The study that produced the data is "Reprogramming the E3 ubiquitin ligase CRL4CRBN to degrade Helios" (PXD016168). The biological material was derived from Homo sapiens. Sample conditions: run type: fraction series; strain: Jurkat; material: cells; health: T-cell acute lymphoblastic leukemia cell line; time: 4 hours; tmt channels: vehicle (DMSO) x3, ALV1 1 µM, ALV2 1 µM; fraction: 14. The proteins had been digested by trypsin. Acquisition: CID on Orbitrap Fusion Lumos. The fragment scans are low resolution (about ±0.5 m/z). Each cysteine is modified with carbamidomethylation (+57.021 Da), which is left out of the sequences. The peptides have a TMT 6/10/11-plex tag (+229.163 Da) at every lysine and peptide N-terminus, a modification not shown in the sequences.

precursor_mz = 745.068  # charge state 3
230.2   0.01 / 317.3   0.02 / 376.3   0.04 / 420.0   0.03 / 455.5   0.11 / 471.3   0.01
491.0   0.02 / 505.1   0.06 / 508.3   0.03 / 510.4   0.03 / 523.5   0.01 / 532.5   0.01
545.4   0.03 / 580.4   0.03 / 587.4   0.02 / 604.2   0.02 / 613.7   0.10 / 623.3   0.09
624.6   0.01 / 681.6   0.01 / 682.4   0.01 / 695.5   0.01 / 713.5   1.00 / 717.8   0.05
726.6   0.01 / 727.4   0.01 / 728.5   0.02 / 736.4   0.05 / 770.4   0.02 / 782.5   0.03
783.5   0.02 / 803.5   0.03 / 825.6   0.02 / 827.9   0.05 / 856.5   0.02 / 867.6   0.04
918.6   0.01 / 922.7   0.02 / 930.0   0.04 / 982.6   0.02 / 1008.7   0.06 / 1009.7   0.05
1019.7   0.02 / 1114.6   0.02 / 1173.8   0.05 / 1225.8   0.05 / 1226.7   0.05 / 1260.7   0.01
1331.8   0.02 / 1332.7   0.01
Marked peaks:
376.3 y1 +K
580.4 y3 +GF
782.5 y5 +SD
1225.8 y10
613.7 y10++
420.0 b5++
455.5 b6++ +A
1008.7 b7 +V
783.5 y5 isotope
Leading candidate: THQIEAVPTSSASDGFK
Confidence: firm
PTMs: only the fixed ones; Chemical formula: C92[13C]8H159N23[15N]2O32; Explained intensity: 18%; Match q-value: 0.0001; Protein: Sterol carrier protein 2 (SCP2, P22307); Measured neutral mass: 2232.182 Da; Residues the ladder does not order: T1-E5, P8-A12, S13-D14, G15-F16